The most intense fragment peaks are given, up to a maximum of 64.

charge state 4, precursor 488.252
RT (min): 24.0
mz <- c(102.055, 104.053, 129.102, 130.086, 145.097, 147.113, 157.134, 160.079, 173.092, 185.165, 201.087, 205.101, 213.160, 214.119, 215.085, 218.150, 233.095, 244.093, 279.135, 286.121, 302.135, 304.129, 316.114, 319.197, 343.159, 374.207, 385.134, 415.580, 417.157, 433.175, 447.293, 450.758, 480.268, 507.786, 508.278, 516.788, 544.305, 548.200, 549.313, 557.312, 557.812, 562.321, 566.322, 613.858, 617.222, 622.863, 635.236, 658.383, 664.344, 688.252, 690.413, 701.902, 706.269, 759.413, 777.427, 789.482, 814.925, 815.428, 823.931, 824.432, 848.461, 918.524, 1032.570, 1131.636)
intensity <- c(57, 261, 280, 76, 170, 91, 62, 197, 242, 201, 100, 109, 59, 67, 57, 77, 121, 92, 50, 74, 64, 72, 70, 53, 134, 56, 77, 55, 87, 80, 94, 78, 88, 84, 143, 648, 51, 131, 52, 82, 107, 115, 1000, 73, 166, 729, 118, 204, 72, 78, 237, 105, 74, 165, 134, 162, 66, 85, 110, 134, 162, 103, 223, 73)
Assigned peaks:
- y1+ +K, 147.113
- y2+ +A, 218.150
- y3+ +T, 319.197
- y4+ +K, 447.293
- y5+ +D, 562.321
- y6+ +K, 690.413
- y7+ +V, 789.482
- y8+ +E, 918.524
- y9+ +N, 1032.570
- y9++, 516.788
- y10+ +V, 1131.636
- y10++, 566.322
- y11++ +L, 622.863
- y11+++, 415.580
- y12++ +A, 658.383
- y13++ +S, 701.902
- y14++ +D, 759.413
- y15++ +E, 823.931
- b2+ +MT, 233.095
- b3+ +A, 304.129
- b4+ +E, 433.175
- b5+ +D, 548.200
- b6+ +S, 635.236
- b7+ +A, 706.269
- y1-H2O+, 129.102
- y1-NH3+, 130.086
- y5-H2O+, 544.305
- y8-H2O++, 450.758
- y9-H2O++, 507.786
- y9-NH3++, 508.278
- y10-H2O++, 557.312
- y10-NH3++, 557.812
- y11-H2O++, 613.858
- y15-H2O++, 814.925
- y15-NH3++, 815.428
- b2-H2O+, 215.085
- b3-H2O+, 286.121
- b6-H2O+, 617.222
- b7-H2O+, 688.252
- a2+, 205.101
- internal-TA-CO, 145.097
- internal-TA, 173.092
- internal-LV-CO, 185.165
- internal-AE, 201.087
- internal-LV, 213.160
- internal-VN, 214.119
- internal-NE, 244.093
- internal-TAE, 302.135
- internal-AED, 316.114
- internal-VNE, 343.159
- Imm-E, 102.055
- Imm-M, 104.053
- y15++ isotope, 824.432
Proposed peptide: MTAEDSALVNEVKDKTAK
Confidence: 0.99
Mods: none; Elemental formula: C81H140N22O31S; Monoisotopic mass: 1948.9776 Da; Intensity explained: 89%; Bond coverage: 16 of 17; Organism: Akkermansia muciniphila; Precursor neutral mass: 1948.979 Da

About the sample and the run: The analysed material came from Akkermansia muciniphila ATCC BAA-835. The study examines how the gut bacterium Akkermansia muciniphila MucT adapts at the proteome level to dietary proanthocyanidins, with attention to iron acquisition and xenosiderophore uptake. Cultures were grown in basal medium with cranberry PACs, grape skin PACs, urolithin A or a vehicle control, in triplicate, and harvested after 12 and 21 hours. Conditions of this sample: strain: MucT (ATCC BAA-835); material: cells; medium: basal medium; treatment: vehicle control; time: 12 h. The sample was digested using trypsin. MS instrument: Orbitrap Exploris 480 | fragmentation: HCD.